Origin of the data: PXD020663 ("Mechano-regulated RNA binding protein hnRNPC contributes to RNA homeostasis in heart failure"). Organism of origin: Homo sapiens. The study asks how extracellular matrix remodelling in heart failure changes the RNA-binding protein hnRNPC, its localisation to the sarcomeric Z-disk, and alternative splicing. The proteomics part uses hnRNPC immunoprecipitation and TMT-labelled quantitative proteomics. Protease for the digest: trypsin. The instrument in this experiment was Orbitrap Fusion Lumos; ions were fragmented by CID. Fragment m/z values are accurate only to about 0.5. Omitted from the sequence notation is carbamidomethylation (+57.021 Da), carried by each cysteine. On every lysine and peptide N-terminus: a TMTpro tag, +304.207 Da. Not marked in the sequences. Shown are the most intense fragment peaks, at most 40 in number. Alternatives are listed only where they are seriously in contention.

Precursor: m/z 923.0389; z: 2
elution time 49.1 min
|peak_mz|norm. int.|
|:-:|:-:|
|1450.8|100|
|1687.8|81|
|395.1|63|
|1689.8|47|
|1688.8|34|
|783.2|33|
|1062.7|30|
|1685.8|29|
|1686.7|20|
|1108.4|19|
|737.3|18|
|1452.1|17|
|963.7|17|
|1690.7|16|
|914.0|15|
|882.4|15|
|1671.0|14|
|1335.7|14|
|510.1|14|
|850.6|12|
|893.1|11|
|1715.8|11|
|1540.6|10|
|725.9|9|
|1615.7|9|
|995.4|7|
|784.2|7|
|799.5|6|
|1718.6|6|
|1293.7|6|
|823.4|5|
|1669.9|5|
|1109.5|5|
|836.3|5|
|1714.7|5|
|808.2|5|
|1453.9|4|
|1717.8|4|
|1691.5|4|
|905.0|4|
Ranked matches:
- KLLVGSEDYGR (99%)
Theoretical neutral mass: 1844.0653 Da
Precursor error: -1.1 ppm
Cleavages seen: 7 of 10
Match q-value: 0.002
Taxon: Homo sapiens
Order not shown by the fragments: G5-E7, Y9-G10
Fragment matches:
395.1 y3
510.1 y4
725.9 b8++
737.3 b1
783.2 y7
784.2 y7 13C
850.6 b2
882.4 y8
914.0 precursor-H2O++
963.7 b3
995.4 y9
1062.7 b4
1108.4 y10
1109.5 y10 13C
1335.7 b7
1450.8 b8
1671.0 b10